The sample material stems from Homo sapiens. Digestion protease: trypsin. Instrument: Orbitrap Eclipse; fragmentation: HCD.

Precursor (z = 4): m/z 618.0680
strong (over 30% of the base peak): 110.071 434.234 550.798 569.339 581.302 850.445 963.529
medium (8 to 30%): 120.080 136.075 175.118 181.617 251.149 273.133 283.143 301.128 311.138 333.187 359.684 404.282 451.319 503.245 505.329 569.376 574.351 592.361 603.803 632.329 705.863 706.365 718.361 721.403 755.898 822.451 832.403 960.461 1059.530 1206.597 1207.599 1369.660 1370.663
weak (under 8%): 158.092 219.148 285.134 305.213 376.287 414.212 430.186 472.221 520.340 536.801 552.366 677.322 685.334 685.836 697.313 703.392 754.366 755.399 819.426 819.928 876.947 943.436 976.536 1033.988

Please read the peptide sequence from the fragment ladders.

Precursor (4+) at m/z 618.0680: neutral mass 2468.243 Da.

y series | from C-terminus | start H2O + H+ (19.018):
y1 175.118: +156.100 = R
y3 333.187: +158.069 = a mass that would fit A + S, or G + T
y4 434.234: +101.047 = T
y5 581.302: +147.068 = F
y6 718.361: +137.059 = H
y7 832.403: +114.042 = N
y8 960.461: +128.058 = Q
y9 1059.530: +99.069 = V
y10 1206.597: +147.067 = F
y11 1369.660: +163.063 = Y
Intact peptide (MH+) less the final y ion: 1099.59 = an unassigned stretch

The b ions, taken from the N-terminus, build up from a proton (1.007):
b1 404.282: +403.275 = V with the terminal +304.21
b2 505.329: +101.047 = T
b3 592.361: +87.032 = S
b4 721.403: +129.042 = E
b5 850.445: +129.042 = E
b6 963.529: +113.084 = L/I

Joining the ladders at b 963.529 and y 1369.660: 137.07 = H

What the steps support is (+304.21)-VTSEELHYFVQNHFT[158.069 Da]R; they leave the rest open. L is written for L/I.

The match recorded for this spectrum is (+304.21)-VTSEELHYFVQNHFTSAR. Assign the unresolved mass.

SA weighs 158.069, for the gap of 158.069.
Its calculated mass is 2468.241 Da, and the precursor gives 2468.243.

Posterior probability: 0.99
Ions assigned:
mz,ion
110.071,immonium H
850.445,b5
581.302,y5
434.234,y4
550.798,b7^2
963.529,b6
721.403,b4
632.329,b8^2
404.282,b1
718.361,y6
706.365,b9^2 13C
175.118,y1
960.461,y8
832.403,y7
273.133,int(HY-28)
311.138,int(YF)
120.080,immonium F
1207.599,y10 13C
1206.597,y10
283.143,int(YF-28)
505.329,b2
592.361,b3
301.128,int(HY)
705.863,b9^2
1370.663,y11 13C
1059.530,y9
136.075,immonium Y
603.803,y10^2
359.684,y6^2
1369.660,y11
251.149,int(LH)
333.187,y3
574.351,b3-18
822.451,a5
285.134,int(HF)
472.221,y8-17^2
943.436,y8-17
819.928,b11^2 13C
685.836,y11^2 13C
158.092,y1-17
376.287,a1
685.334,y11^2
819.426,b11^2
414.212,int(LHY)
755.399,b10^2
305.213,whole tag
703.392,b4-18